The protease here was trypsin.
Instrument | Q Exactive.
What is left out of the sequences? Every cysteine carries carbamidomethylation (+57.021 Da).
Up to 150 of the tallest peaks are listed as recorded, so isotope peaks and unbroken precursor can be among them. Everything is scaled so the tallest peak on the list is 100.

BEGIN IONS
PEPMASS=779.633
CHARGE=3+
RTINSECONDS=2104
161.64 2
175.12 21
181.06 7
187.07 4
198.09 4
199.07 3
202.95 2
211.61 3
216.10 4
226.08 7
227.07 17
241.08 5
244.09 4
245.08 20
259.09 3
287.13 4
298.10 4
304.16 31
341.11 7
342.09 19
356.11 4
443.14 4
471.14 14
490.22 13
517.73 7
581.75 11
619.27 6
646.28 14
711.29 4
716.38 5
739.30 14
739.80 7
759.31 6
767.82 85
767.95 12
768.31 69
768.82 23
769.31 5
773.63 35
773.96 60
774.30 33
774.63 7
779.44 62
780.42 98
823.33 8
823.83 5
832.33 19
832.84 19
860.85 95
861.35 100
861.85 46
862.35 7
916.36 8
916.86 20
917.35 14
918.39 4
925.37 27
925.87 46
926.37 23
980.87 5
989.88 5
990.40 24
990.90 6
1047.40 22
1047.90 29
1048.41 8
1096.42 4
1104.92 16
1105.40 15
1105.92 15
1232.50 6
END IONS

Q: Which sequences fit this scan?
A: QDDEEGEGGEEEEEREGEER (99%)

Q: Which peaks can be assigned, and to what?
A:
175.12: y1
187.07: internal EG
216.10: a2
226.08: b2-H2O
227.07: b2-NH3
241.08: internal EE-H2O
244.09: b2
245.08: internal DE
259.09: internal EE
287.13: y2-NH3
304.16: y2
341.11: b3-H2O
342.09: b3-NH3
471.14: b4-NH3
490.22: y4
581.75: y9++
619.27: y5
646.28: y10++
739.30: y12++
739.80: y12++ isotope
759.31: y13-NH3++
767.82: y13++
768.31: y13++ isotope
768.82: y13++ 2nd isotope
773.63: prec-H2O+++
773.96: prec-NH3+++
774.30: prec-NH3+++ isotope
774.63: prec-NH3+++ 2nd isotope
823.33: y14-H2O++
823.83: y14-H2O++ isotope
832.33: y14++
832.84: y14++ isotope
860.85: y15++
861.35: y15++ isotope
861.85: y15++ 2nd isotope
862.35: y15++ 3rd isotope
916.36: y16-H2O++
916.86: y16-NH3++
917.35: y16-NH3++ isotope
925.37: y16++
925.87: y16++ isotope
926.37: y16++ 2nd isotope
980.87: y17-H2O++
989.88: y17++
1047.40: y18++
1096.42: y19-NH3++
1104.92: y19++

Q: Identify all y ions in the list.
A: y1, y2, y4, y5, y9, y10, y12, y13, y14, y15, y16, y17, y18 and y19.